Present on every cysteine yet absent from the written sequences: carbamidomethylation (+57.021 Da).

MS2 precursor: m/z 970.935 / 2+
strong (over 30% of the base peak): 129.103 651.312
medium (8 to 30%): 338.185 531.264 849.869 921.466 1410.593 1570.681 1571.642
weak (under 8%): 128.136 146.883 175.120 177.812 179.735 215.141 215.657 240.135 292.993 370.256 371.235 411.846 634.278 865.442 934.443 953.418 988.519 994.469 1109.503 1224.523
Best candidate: LEKCGEDDETIPSEYR [99%]
Modified residues: only the fixed ones; Calculated mass: 1939.8469 Da; Share of listed intensity explained: 62%; Bonds covered: 10 of 15; Protein match: Calpastatin (CAST, P20810); Location: 325-340; Protein's organism: Homo sapiens; Precursor neutral mass: 1939.855 Da; Residues the ladder does not order: L1-E2, G5-E6, T10-I11, P12-E14
Peak assignments: 651.312 [y5], 849.869 [y14++], 1410.593 [y12], 338.185 [y2], 531.264 [b4], 865.442 [y7], 1224.523 [y10], 994.469 [y8], 175.120 [y1], 215.141 [a2], 1109.503 [y9], 371.235 [b3], 634.278 [y5-NH3]

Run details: The origin of the sample is Homo sapiens. Sample details: material: cell line; strain: OVCA433. Digested with trypsin. These are HCD spectra.